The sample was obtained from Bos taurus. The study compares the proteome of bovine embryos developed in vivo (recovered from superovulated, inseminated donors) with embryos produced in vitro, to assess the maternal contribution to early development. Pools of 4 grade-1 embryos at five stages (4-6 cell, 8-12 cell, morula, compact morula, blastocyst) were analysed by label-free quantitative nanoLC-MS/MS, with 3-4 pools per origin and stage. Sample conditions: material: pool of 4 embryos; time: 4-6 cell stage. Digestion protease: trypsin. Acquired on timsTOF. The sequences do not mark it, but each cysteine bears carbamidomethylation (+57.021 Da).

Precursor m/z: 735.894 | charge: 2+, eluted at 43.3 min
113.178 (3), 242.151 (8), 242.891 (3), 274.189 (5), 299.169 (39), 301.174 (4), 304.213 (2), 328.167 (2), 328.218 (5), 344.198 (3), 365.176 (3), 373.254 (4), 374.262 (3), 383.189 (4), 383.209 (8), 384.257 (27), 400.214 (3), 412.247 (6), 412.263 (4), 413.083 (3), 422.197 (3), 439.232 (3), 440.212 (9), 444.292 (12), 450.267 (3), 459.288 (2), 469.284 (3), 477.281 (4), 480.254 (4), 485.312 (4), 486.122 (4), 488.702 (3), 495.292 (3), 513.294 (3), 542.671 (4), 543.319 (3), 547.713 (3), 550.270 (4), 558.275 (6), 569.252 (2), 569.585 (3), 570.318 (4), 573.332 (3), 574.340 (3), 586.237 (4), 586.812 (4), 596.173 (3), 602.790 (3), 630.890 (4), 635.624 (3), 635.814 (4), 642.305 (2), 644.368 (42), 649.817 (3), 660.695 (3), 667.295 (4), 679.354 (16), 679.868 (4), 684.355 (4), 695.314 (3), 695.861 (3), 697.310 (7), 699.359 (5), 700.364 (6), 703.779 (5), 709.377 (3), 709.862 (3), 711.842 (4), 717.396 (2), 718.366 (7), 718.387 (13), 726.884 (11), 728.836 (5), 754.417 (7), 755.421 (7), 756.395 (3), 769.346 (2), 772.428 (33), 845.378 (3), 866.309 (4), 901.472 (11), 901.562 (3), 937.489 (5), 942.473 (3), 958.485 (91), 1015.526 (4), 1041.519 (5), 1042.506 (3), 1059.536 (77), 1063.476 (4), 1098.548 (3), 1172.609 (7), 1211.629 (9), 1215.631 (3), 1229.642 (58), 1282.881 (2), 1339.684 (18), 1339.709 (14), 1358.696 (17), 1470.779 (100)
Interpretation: IQGLTGEQAEAVVR
Assignment confidence: 0.99
Also possible: none close
Formula: C62H107N19O22; Calculated monoisotopic mass: 1469.7838 Da; Explained intensity: 67%; Bonds covered: 12 of 13; Species: Bos taurus; Residues the ladder does not order: V13-R14
Fragment annotation: [(1470.779, "p"), (958.485, "y9"), (1059.536, "y10"), (1229.642, "y12"), (644.368, "y6"), (299.169, "b3"), (772.428, "y7"), (384.257, "a4"), (1339.684, "y13-H2O"), (679.354, "y13++"), (444.292, "y4"), (726.884, "p-H2O++"), (901.472, "y8"), (1211.629, "y12-H2O"), (242.151, "b2"), (1172.609, "y11"), (754.417, "y7-H2O"), (699.359, "b7"), (1041.519, "y10-H2O"), (274.189, "y2"), (412.263, "b4"), (570.318, "b6"), (586.812, "y11++"), (373.254, "y3"), (513.294, "b5"), (1042.506, "y10-NH3"), (573.332, "y5"), (495.292, "b5-H2O"), (1098.548, "b11"), (400.214, "internal QGLT")]